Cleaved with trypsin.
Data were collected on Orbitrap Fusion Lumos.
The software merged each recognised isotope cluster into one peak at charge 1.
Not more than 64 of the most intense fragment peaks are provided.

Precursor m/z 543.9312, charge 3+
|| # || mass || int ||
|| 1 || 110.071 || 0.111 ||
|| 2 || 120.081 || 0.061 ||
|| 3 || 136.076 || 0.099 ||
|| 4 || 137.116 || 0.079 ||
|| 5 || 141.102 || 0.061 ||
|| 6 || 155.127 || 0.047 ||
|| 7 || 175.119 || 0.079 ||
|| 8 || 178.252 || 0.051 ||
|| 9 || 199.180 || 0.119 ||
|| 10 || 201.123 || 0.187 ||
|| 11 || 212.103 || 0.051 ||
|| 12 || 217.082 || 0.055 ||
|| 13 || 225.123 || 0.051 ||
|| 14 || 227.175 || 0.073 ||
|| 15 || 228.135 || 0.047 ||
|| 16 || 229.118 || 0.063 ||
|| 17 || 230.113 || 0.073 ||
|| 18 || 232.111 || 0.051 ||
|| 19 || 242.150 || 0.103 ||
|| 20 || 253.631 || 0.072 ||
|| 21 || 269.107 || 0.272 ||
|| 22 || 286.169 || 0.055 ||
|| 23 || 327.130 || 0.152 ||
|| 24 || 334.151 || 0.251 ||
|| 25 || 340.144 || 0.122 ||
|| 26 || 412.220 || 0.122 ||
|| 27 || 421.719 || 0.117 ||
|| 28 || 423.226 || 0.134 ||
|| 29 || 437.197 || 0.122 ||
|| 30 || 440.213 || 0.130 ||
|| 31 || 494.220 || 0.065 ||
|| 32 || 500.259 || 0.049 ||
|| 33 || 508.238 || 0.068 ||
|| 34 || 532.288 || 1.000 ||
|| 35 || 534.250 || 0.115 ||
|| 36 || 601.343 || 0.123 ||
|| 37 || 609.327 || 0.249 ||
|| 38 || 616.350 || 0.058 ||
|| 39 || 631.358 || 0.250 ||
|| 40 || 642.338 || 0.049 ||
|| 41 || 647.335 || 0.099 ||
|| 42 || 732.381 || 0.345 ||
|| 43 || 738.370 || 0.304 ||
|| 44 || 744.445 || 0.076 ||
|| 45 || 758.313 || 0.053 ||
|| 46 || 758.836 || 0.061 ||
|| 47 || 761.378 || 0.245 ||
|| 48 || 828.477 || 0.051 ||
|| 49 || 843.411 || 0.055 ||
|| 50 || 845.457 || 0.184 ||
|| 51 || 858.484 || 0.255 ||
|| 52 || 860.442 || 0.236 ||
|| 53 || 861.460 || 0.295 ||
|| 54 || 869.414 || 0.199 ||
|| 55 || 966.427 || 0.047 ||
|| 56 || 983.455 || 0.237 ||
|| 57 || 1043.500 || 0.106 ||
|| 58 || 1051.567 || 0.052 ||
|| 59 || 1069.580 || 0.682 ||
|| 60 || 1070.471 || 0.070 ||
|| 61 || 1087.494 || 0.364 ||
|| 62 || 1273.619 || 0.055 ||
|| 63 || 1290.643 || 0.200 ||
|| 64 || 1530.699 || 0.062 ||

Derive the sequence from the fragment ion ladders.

At charge 3+, a precursor m/z of 543.9312 gives a neutral mass of 1628.772 Da.

For the y series, read from the C-terminus and start from water plus a proton (19.018):
y1 155.127: +136.109 = K(+8.01)
y2 286.169: +131.042 = M
y3 423.226: +137.057 = H
y5 609.327: +186.101 = a gap, perhaps S + V
y6 738.370: +129.043 = E
y7 869.414: +131.044 = M
y8 983.455: +114.041 = N
y ion 1290.643: +307.188 = an unread stretch
MH+ - last y ion: 339.14 = an unread stretch

b-ion ladder, read starting at the N-terminus, from a single proton (1.007):
b2 269.107: +268.100 = a gap, perhaps H + M
b3 340.144: +71.037 = A
b4 437.197: +97.053 = P
b5 534.250: +97.053 = P
b6 647.335: +113.085 = L/I
b7 761.378: +114.043 = N

From these steps alone: [268.100 Da]APPLNME[186.101 Da]HMK(+8.01). Each L may be isoleucine.

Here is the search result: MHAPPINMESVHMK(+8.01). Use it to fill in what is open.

The gap of 268.100 is MH, calculated 268.099.
The gap of 186.101 is SV, calculated 186.100.
Whole peptide: calculated 1628.772 Da, measured 1628.772.

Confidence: 99%
Annotation: immonium H (110.07), y1-H2O (137.12), y1 (155.13), b2 (269.11), y2 (286.17), b3 (340.14), y3 (423.23), b4 (437.20), b5 (534.25), y5 (609.33), b6 (647.34), y6 (738.37), b7 (761.38), y7 (869.41), y8-NH3 (966.43), y8 (983.46), y11-NH3 (1273.62), y11 (1290.64)